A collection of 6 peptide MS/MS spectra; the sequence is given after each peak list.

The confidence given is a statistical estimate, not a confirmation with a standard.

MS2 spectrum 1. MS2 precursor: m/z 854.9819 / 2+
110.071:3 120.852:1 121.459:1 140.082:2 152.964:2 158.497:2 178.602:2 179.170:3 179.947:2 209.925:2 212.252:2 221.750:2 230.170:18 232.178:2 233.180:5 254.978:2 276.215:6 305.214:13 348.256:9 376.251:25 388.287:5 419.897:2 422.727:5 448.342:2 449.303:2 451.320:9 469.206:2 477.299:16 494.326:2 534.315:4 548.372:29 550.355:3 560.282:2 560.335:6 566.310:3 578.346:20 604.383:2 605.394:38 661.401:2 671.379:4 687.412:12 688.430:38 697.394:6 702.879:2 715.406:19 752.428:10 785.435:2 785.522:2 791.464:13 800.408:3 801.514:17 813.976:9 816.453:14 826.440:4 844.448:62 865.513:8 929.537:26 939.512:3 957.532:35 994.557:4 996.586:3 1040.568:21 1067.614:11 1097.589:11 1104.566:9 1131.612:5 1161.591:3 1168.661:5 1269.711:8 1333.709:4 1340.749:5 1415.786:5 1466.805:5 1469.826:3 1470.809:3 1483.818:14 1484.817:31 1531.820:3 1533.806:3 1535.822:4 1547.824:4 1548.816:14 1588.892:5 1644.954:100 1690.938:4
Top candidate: (tmtpro)-ATTHEIM(ox)GPK(tmtpro)
Probability correct: 0.99
Close rivals: -
Protein match: Phosphatidylinositol-binding clathrin assembly protein (Picalm, Q7M6Y3)
Protein's organism: Mus musculus
Explained peaks: 110.07 -> H immonium | 305.21 -> tag ion | 348.26 -> a1 | 376.25 -> b1 | 422.73 -> b5 2+ | 449.30 -> a2 | 451.32 -> y1 | 469.21 -> internal TTHE | 477.30 -> b2 | 534.32 -> y7-CH4SO 2+ | 548.37 -> y2 | 550.36 -> a3 | 560.34 -> b3-H2O | 566.31 -> y7 2+ | 578.35 -> b3 | 605.39 -> y3 | 687.41 -> a4 | 688.43 -> y4-CH4SO | 697.39 -> b4-H2O | 715.41 -> b4 | 752.43 -> y4 | 801.51 -> y5-CH4SO | 816.45 -> a5 | 826.44 -> b5-H2O | 844.45 -> b5 | 865.51 -> y5 | 929.54 -> a6 | 957.53 -> b6 | 994.56 -> y6 | 1040.57 -> b7-CH4SO | 1067.61 -> y7-CH4SO | 1097.59 -> b8-CH4SO | 1104.57 -> b7 | 1131.61 -> y7 | 1161.59 -> b8 | 1168.66 -> y8-CH4SO | 1269.71 -> y9-CH4SO | 1333.71 -> y9

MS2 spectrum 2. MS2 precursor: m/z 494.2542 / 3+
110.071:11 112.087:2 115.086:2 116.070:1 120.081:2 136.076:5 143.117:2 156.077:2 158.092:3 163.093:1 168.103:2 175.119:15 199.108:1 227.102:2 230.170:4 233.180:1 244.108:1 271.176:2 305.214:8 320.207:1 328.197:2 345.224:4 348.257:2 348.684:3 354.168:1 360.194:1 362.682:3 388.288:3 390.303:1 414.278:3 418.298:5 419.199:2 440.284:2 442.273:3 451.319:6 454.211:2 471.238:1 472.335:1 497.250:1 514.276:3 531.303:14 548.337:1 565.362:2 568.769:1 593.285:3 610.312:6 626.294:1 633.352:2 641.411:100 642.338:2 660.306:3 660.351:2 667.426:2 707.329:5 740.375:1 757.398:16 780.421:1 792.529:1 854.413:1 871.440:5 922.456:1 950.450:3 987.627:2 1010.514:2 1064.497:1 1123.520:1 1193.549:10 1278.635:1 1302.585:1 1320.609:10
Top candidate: [+304.2071]-C[+45.9877]RNPEWGLR
Probability correct: 0.90
Close rivals: -
Protein match: Methyltransferase-like 26 (Mettl26, Q9DCS2)
Protein's organism: Mus musculus
Explained peaks: 112.09 -> R-NH3 immonium | 158.09 -> y1-NH3 | 175.12 -> y1 | 271.18 -> y2-NH3 | 305.21 -> tag ion | 328.20 -> y3-NH3 | 345.22 -> y3 | 354.17 -> b3-NH3 2+ | 362.68 -> b3 2+ | 454.21 -> b1 | 497.25 -> internal RNPE | 514.28 -> y8 2+ | 531.30 -> y4 | 568.77 -> b6 2+ | 593.29 -> b2-NH3 | 610.31 -> b2 | 642.34 -> y5-H2O | 660.35 -> y5 | 707.33 -> b3-NH3 | 740.38 -> y6-NH3 | 757.40 -> y6 | 854.41 -> y7-NH3 | 871.44 -> y7 | 922.46 -> a5 | 950.45 -> b5 | 1010.51 -> y8-NH3 | 1193.55 -> b7

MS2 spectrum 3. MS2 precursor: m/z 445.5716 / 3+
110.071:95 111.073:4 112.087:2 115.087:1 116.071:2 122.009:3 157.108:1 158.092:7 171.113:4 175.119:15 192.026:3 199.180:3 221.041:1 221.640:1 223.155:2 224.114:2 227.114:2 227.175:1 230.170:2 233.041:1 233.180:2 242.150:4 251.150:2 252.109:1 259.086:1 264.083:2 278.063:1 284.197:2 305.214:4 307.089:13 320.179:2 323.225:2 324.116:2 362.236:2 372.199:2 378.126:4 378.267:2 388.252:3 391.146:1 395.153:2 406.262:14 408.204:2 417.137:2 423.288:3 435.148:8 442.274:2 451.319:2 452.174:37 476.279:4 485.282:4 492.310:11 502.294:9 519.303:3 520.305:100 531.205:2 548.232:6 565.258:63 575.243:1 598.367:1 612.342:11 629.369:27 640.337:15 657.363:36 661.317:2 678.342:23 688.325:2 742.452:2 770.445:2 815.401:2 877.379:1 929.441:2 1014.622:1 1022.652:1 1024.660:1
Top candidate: [+304.2071]-TNHLIGAC[+45.9877]R
Probability correct: 0.90
Close rivals: -
Protein match: Ankrd35 protein (Ankrd35, A6H648)
Protein's organism: Mus musculus
Explained peaks: 110.07 -> H immonium | 111.07 -> H immonium isotope | 112.09 -> R-NH3 immonium | 157.11 -> y1-H2O | 158.09 -> y1-NH3 | 171.11 -> internal IG | 175.12 -> y1 | 199.18 -> internal LI-CO | 221.04 -> internal AC[+45.9877] | 223.16 -> internal HL-CO | 224.11 -> internal NH-CO | 227.18 -> internal LI | 242.15 -> internal IGA | 251.15 -> internal HL | 252.11 -> internal NH | 278.06 -> internal GAC[+45.9877] | 284.20 -> internal LIG | 305.21 -> tag ion | 307.09 -> y2-NH3 | 320.18 -> b3-H2O 2+ | 324.12 -> y2 | 378.13 -> y3-NH3 | 378.27 -> a1 | 391.15 -> internal IGAC[+45.9877] | 395.15 -> y3 | 406.26 -> b1 | 408.20 -> y7 2+ | 435.15 -> y4-NH3 | 442.27 -> b5 2+ | 452.17 -> y4 | 492.31 -> a2 | 502.29 -> b2-H2O | 520.31 -> b2 | 548.23 -> y5-NH3 | 565.26 -> y5 | 629.37 -> a3 | 640.34 -> b3-NH3 | 657.36 -> b3 | 661.32 -> y6-NH3 | 678.34 -> y6 | 742.45 -> a4 | 770.45 -> b4 | 815.40 -> y7 | 929.44 -> y8

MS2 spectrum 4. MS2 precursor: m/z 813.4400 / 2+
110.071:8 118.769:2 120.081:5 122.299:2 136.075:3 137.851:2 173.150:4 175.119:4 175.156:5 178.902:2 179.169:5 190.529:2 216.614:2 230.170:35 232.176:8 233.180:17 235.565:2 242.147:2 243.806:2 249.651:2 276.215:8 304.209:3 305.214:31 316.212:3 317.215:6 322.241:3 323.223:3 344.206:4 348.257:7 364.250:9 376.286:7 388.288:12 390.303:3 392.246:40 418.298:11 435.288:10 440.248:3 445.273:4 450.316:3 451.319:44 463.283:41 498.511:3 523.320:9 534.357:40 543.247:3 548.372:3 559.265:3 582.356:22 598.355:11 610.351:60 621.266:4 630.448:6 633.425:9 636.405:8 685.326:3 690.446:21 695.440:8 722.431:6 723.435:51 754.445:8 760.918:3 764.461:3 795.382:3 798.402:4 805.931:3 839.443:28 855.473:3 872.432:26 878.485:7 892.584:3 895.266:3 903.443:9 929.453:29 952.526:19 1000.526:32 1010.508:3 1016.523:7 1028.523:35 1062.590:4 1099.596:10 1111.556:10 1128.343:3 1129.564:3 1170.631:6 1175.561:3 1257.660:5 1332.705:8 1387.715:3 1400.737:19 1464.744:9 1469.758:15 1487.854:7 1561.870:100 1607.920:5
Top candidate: [+304.2071]-SAFLC[+45.9877]GVM[+15.9949]K[+304.2071]
Probability correct: 0.90
Close rivals: -
Explained peaks: 120.08 -> F immonium | 305.21 -> tag ion | 364.25 -> a1 | 392.25 -> b1 | 435.29 -> a2 | 445.27 -> b2-H2O | 451.32 -> y1 | 463.28 -> b2 | 534.36 -> y2-CH4SO | 582.36 -> a3 | 598.36 -> y2 | 610.35 -> b3 | 633.43 -> y3-CH4SO | 690.45 -> y4-CH4SO | 695.44 -> a4 | 723.44 -> b4 | 754.45 -> y4 | 839.44 -> y5-CH4SO | 872.43 -> b5 | 903.44 -> y5 | 929.45 -> b6 | 952.53 -> y6-CH4SO | 1000.53 -> a7 | 1010.51 -> b7-H2O | 1016.52 -> y6 | 1028.52 -> b7 | 1099.60 -> y7-CH4SO | 1111.56 -> b8-CH4SO | 1170.63 -> y8-CH4SO | 1175.56 -> b8

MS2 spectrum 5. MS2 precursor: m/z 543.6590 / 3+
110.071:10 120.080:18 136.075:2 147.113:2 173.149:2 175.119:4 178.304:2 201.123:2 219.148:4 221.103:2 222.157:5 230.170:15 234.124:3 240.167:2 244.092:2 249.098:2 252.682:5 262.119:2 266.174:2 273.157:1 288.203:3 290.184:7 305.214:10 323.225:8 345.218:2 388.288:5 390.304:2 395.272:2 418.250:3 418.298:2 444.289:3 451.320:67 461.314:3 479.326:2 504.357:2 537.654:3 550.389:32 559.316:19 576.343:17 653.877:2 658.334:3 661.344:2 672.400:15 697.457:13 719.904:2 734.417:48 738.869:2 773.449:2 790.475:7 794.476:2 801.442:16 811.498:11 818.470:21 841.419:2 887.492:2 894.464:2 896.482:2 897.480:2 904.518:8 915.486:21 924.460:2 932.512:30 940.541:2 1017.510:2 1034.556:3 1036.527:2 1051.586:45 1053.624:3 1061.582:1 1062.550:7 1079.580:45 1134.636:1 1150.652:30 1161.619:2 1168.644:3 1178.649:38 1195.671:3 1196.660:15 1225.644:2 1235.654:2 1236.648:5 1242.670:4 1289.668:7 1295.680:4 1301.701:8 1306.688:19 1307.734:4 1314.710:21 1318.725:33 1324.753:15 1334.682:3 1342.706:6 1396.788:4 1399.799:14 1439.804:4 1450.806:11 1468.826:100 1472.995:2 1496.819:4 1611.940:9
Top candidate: (tmtpro)-RDLENFVK(tmtpro)
Probability correct: 0.99
Close rivals: -
Protein match: Utrophin (Utrn, E9Q6R7)
Protein's organism: Mus musculus
Explained peaks: 120.08 -> F immonium | 234.12 -> internal NF-CO | 244.09 -> internal EN | 262.12 -> internal NF | 305.21 -> tag ion | 345.22 -> b3 2+ | 451.32 -> y1 | 461.31 -> b1 | 537.65 -> precursor-H2O 3+ | 550.39 -> y2 | 559.32 -> b2-NH3 | 576.34 -> b2 | 672.40 -> b3-NH3 | 697.46 -> y3 | 790.48 -> a4 | 794.48 -> y4-NH3 | 801.44 -> b4-NH3 | 811.50 -> y4 | 818.47 -> b4 | 904.52 -> a5 | 915.49 -> b5-NH3 | 932.51 -> b5 | 940.54 -> y5 | 1051.59 -> a6 | 1053.62 -> y6 | 1062.55 -> b6-NH3 | 1079.58 -> b6 | 1150.65 -> y7-H2O | 1161.62 -> b7-NH3 | 1168.64 -> y7 | 1178.65 -> b7

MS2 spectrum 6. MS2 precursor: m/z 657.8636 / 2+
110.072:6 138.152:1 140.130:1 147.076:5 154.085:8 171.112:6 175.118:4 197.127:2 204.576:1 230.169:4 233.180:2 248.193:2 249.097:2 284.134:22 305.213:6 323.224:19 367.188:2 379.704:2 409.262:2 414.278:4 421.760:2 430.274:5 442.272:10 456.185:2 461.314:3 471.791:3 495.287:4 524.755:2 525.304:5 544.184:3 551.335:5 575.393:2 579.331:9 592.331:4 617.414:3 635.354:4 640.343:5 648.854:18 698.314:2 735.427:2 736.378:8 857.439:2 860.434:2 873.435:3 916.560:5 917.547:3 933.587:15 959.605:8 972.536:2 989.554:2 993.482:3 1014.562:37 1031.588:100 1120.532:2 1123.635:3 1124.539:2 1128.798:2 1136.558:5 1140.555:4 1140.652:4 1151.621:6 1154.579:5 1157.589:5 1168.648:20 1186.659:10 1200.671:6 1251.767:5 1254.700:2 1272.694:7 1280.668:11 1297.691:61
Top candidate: (tmtpro)-RRIEGDHQ
Probability correct: 0.95
Close rivals: -
Protein match: Tropomodulin-3 (Tmod3, Q9JHJ0)
Protein's organism: Mus musculus
Explained peaks: 110.07 -> H immonium | 147.08 -> y1 | 284.13 -> y2 | 305.21 -> tag ion | 421.76 -> b4-NH3 2+ | 430.27 -> b4 2+ | 456.19 -> y4 | 461.31 -> b1 | 617.41 -> b2 | 648.85 -> precursor-H2O 2+ | 698.31 -> y6 | 916.56 -> b5 | 1014.56 -> b6-NH3 | 1031.59 -> b6 | 1140.65 -> a7 | 1151.62 -> b7-NH3 | 1168.65 -> b7

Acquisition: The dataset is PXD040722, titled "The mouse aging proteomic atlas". The sample material stems from Mus musculus. For digestion, trypsin was used. Mass spectrometer used: Orbitrap Fusion Lumos.